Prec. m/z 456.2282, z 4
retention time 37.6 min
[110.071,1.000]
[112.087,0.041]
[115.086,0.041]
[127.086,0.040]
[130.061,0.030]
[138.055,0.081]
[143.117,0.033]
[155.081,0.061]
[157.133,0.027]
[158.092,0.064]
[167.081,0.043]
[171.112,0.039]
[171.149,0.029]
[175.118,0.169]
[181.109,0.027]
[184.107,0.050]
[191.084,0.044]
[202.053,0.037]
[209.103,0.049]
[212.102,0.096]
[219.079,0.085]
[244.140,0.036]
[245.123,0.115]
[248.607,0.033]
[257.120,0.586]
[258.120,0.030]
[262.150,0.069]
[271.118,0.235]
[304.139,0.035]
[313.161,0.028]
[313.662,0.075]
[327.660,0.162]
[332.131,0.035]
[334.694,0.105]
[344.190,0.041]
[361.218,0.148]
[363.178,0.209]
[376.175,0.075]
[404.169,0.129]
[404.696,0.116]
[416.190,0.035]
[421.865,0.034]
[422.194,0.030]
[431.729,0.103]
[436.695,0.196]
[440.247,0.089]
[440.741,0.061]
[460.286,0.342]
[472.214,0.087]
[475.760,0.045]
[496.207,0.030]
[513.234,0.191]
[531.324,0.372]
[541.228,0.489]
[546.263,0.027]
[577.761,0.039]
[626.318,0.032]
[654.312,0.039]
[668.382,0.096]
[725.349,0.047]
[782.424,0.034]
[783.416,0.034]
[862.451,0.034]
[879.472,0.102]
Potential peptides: {"RSC[+57.0215]HLAM[+15.9949]APNHAVVSR": "99%"}
Modified residues: carbamidomethylation on C3 and oxidation on M7
Molecular formula: C74H124N28O22S2
Calculated mass: 1820.8886 Da
Error: -2.7 ppm
Matched intensity: 77%
Cleavages seen: 14 of 15
Measured neutral mass: 1820.884 Da
Specificity: one end was not made by the enzyme
Residues the ladder does not order: R1-S2
Peak assignments:
110.07  immonium H
541.23  b4+
531.32  y5+
460.29  y4+
271.12  b4++
363.18  b6++
436.70  b7++
513.23  a4+
175.12  y1+
327.66  b5++
361.22  y3+
404.17  b3+
245.12  y2-NH3+
334.69  y6++
431.73  y8-NH3++
879.47  y8+
668.38  y6+
212.10  int. PN
440.25  y8++
472.21  b8++
219.08  int. AM[+15.9949]
376.18  a3+
262.15  y2+
158.09  y1-NH3+
184.11  int. PN-CO
209.10  int. HA
725.35  b6+
475.76  y9++
191.08  int. AM[+15.9949]-CO
112.09  immonium R-NH3
344.19  y3-NH3+
171.11  int. AV
654.31  b5+
577.76  b10++
244.14  b2+
782.42  y7+
862.45  y8-NH3+
143.12  int. AV-CO
626.32  a5+
181.11  int. HA-CO

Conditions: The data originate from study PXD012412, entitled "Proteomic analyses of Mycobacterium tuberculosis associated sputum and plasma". Organisms in this study: Mycobacterium tuberculosis and Homo sapiens. Recorded for this sample: extract: FASP tryptic digest. Cleavage enzyme: trypsin. The instrument was Q Exactive, and the fragmentation method was HCD.